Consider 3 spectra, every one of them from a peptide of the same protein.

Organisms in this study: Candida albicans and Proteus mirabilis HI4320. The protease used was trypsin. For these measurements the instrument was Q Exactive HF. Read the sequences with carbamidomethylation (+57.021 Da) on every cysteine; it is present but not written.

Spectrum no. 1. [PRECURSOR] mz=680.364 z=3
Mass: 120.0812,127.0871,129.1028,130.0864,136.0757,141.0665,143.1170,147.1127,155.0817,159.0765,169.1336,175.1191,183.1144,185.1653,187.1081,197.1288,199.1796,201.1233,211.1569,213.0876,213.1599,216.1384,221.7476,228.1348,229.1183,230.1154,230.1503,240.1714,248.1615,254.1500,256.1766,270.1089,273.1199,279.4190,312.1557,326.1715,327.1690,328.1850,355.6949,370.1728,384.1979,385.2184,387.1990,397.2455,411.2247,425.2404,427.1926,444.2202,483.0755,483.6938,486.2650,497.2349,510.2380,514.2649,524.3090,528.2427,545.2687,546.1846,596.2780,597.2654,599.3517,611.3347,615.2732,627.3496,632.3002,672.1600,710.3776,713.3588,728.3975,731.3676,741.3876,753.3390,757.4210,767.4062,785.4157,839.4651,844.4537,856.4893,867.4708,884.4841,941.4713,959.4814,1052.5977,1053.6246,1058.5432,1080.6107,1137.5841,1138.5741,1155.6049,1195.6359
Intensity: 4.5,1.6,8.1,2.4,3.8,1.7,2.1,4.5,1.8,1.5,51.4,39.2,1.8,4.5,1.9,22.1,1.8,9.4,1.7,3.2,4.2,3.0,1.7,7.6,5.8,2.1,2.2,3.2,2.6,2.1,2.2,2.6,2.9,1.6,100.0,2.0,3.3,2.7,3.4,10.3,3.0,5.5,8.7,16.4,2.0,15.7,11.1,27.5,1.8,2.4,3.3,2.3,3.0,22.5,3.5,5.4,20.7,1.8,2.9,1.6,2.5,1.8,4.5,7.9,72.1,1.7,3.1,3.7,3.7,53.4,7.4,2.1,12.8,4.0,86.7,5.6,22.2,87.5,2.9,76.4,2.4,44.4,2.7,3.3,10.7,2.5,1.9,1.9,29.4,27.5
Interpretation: RVEELTGVPVDIVSTGPDR [very high, 99%]
Marked peaks: 312.1557 (PVD internal); 856.4893 (a(8)); 785.4157 (b(7)); 884.4841 (b(8)); 632.3002 (y(6)); 731.3676 (y(7)); 169.1336 (VP-CO internal); 959.4814 (y(9)); 175.1191 (y(1)); 1155.6049 (y(11)); 1195.6359 (b(11)); 444.2202 (y(4)); 514.2649 (b(4)); 844.4537 (y(8)); 197.1288 (VP internal); 545.2687 (y(5)); 425.2404 (PVDI internal); 757.4210 (a(7)); 427.1926 (y(4)-NH3); 1058.5432 (y(10)); 370.1728 (y(3)-NH3); 201.1233 (VE-CO internal); 387.1990 (y(3)); 627.3496 (b(5)); 229.1183 (VE internal); 385.2184 (b(3)); 528.2427 (y(5)-NH3); 185.1653 (IV-CO internal); 615.2732 (y(6)-NH3); 213.1599 (IV internal); 767.4062 (b(7)-H2O); 713.3588 (y(7)-H2O); 728.3975 (b(6)); 524.3090 (PVDIV internal); 355.6949 (b(6)-H2O(2+)); 486.2650 (a(4)); 213.0876 (PD internal); 710.3776 (b(6)-H2O); 273.1199 (y(2)-NH3); 328.1850 (VDI internal); 270.1089 (GPD internal); 599.3517 (a(5)); 1080.6107 (b(10)); 941.4713 (y(9)-H2O); 497.2349 (b(4)-NH3); 256.1766 (b(2)); 254.1500 (GVP internal); 411.2247 (VPVD internal); 1138.5741 (y(11)-NH3); 1137.5841 (y(11)-H2O); 187.1081 (VS internal); 155.0817 (GP internal); 141.0665 (TG-H2O internal); 127.0871 (GP-CO internal); 159.0765 (TG internal)

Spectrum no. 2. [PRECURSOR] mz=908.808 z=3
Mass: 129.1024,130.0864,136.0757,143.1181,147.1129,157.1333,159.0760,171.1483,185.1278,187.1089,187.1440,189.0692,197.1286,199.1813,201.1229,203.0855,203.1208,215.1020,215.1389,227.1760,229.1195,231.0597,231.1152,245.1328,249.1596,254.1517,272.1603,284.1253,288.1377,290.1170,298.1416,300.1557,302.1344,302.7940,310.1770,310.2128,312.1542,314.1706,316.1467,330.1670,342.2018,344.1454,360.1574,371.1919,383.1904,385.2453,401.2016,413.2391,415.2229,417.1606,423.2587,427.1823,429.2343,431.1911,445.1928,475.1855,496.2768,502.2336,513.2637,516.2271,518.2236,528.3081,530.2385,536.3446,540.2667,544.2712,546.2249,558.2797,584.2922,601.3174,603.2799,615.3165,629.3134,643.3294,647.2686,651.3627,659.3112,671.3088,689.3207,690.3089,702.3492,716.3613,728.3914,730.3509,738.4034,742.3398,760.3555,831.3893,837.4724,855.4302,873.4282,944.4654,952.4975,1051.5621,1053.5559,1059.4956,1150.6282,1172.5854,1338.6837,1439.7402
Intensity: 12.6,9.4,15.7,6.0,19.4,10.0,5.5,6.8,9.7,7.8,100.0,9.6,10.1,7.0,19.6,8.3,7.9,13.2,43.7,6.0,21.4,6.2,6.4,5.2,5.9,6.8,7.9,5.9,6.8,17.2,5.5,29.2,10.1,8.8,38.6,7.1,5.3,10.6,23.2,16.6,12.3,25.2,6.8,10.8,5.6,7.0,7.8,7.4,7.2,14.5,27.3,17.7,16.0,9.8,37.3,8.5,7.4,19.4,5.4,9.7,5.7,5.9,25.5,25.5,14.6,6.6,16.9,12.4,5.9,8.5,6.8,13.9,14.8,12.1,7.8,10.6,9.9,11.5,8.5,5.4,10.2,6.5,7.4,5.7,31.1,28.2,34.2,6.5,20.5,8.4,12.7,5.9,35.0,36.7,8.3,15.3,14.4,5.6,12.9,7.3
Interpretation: TLDDIMAIADILTGMVVDVSDLLYK [very high, 99%]
Marked peaks: 187.1440 (a(2)); 215.1389 (b(2)); 310.1770 (y(2)); 445.1928 (b(4)); 1051.5621 (y(9)); 952.4975 (y(8)); 760.3555 (b(7)); 738.4034 (y(6)); 300.1557 (IAD internal); 742.3398 (b(7)-H2O); 423.2587 (y(3)); 536.3446 (y(4)); 344.1454 (LDD internal); 229.1195 (LD internal); 837.4724 (y(7)); 201.1229 (LD-CO internal); 147.1129 (y(1)); 427.1823 (b(4)-H2O); 290.1170 (TGM internal); 330.1670 (b(3)); 429.2343 (SDLL internal); 136.0757 (imm Y); 1059.4956 (b(10)); 540.2667 (b(5)-H2O); 417.1606 (DVSD internal); 1150.6282 (y(10)); 215.1020 (VD internal); 1338.6837 (y(12)); 873.4282 (b(8)); 129.1024 (y(1)-H2O); 558.2797 (b(5)); 342.2018 (DIL internal); 671.3088 (b(6)-H2O); 371.1919 (AIAD internal); 651.3627 (y(5)); 314.1706 (VVD internal); 302.1344 (DVS internal); 197.1286 (b(2)-H2O); 157.1333 (AI-CO internal); 185.1278 (AI internal); 189.0692 (GM internal); 130.0864 (y(1)-NH3); 689.3207 (b(6)); 475.1855 (DDIM internal); 855.4302 (b(8)-H2O); 203.0855 (MA internal); 203.1208 (MV-CO internal); 272.1603 (LTG internal); 187.1089 (VS internal); 401.2016 (VDVS internal); 413.2391 (IADI internal); 1439.7402 (y(13)); 199.1813 (IL-CO internal); 385.2453 (ILTG internal); 360.1574 (DIM internal); 254.1517 (LTG-H2O internal); 288.1377 (GMV internal); 231.1152 (MV internal); 231.0597 (DD internal); 227.1760 (IL internal); 284.1253 (DVS-H2O internal); 944.4654 (b(9)); 1172.5854 (b(11)); 159.0760 (TG internal); 312.1542 (b(3)-H2O); 245.1328 (IM internal)

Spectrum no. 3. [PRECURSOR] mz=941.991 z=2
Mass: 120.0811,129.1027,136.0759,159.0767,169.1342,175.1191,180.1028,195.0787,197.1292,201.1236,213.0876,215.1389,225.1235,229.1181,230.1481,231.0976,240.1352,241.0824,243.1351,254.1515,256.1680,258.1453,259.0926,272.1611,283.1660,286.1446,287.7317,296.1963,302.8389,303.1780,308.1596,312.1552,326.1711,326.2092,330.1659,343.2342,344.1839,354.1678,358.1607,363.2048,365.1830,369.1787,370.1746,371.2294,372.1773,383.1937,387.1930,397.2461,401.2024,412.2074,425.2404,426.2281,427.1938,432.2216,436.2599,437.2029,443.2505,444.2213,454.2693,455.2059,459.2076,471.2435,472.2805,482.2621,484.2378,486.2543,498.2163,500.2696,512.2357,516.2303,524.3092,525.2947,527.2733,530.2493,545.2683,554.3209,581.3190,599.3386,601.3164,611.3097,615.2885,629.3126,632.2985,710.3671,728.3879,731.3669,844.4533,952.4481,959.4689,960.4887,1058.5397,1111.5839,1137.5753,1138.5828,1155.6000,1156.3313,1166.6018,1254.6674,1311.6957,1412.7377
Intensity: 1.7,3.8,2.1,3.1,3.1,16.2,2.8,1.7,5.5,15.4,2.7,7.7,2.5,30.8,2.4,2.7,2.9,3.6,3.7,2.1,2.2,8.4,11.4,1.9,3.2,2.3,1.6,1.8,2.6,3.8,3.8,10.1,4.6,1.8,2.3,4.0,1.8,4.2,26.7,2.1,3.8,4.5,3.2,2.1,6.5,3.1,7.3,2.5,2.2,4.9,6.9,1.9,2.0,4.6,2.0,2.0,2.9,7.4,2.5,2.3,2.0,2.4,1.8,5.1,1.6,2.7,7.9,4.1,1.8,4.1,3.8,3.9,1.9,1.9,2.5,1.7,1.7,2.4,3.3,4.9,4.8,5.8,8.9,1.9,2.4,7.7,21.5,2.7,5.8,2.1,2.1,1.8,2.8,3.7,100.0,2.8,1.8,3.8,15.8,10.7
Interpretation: VEELTGVPVDIVSTGPDR [very high, 99%]
Marked peaks: 1155.6000 (y(11)); 229.1181 (b(2)); 358.1607 (b(3)); 844.4533 (y(8)); 175.1191 (y(1)); 1311.6957 (y(13)); 201.1236 (a(2)); 259.0926 (EE internal); 1412.7377 (y(14)); 312.1552 (PVD internal); 632.2985 (y(6)); 258.1453 (TGV internal); 215.1389 (LT internal); 731.3669 (y(7)); 444.2213 (y(4)); 387.1930 (y(3)); 425.2404 (PVDI internal); 372.1773 (EEL internal); 629.3126 (b(6)); 959.4689 (y(9)); 197.1292 (VP internal); 611.3097 (b(6)-H2O); 326.1711 (ELT-H2O internal); 354.1678 (EEL-H2O internal); 524.3092 (PVDIV internal); 1254.6674 (y(12)); 1138.5828 (y(11)-NH3); 243.1351 (EL internal); 241.0824 (EE-H2O internal); 601.3164 (a(6)); 370.1746 (y(3)-NH3); 159.0767 (TG internal); 169.1342 (VP-CO internal); 443.2505 (a(4)); 240.1352 (TGV-H2O internal); 231.0976 (EE-CO internal); 213.0876 (PD internal); 545.2683 (y(5)); 225.1235 (EL-H2O internal); 728.3879 (b(7)); 471.2435 (b(4)); 330.1659 (a(3)); 401.2024 (ELTG internal); 371.2294 (LTGV internal); 1058.5397 (y(10)); 254.1515 (GVP internal); 427.1938 (y(4)-NH3); 272.1611 (LTG internal); 710.3671 (b(7)-H2O); 296.1963 (VPV internal); 344.1839 (ELT internal)

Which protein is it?
Adenylosuccinate synthetase (purA, B4F271, Proteus mirabilis).

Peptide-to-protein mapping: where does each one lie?
TLDDIMAIADILTGMVVDVSDLLYK (187-211), RVEELTGVPVDIVSTGPDR (402-420), VEELTGVPVDIVSTGPDR (403-420).

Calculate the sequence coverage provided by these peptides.
10% of the sequence (44 out of 432 residues).